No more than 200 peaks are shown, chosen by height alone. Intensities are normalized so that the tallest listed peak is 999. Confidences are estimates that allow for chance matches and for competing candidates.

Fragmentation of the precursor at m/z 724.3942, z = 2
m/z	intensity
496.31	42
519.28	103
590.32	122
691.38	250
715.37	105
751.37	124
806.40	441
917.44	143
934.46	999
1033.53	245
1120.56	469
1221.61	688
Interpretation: LLTSVQDTASSVAR, probability 0.99
PTMs: none
Monoisotopic mass: 1446.7678 Da
Share of listed intensity explained: 94%
Backbone bonds with an ion: 8 of 13
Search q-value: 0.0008
Neutral mass: 1446.774 Da
Cleavage: one end was not made by the enzyme
Order not shown by the fragments: S10-R14
Identified fragments:
y9: 934.46
y12: 1221.61
y11: 1120.56
y8: 806.40
y7: 691.38
y10: 1033.53
y9-NH3: 917.44
y6: 590.32
y5: 519.28
b5-H2O: 496.31

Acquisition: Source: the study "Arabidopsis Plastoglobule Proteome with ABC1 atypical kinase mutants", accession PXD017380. Sample origin: Arabidopsis thaliana. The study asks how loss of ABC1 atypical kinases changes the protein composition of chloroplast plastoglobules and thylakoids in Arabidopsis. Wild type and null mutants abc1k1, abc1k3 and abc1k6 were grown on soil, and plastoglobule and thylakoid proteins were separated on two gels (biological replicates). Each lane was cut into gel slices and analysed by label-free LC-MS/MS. Sample conditions: strain: Col-0; time: 2.5 weeks growth; medium: soil, 16 hour photoperiod. Cleavage enzyme: trypsin. Mass spectrometer used: Q Exactive.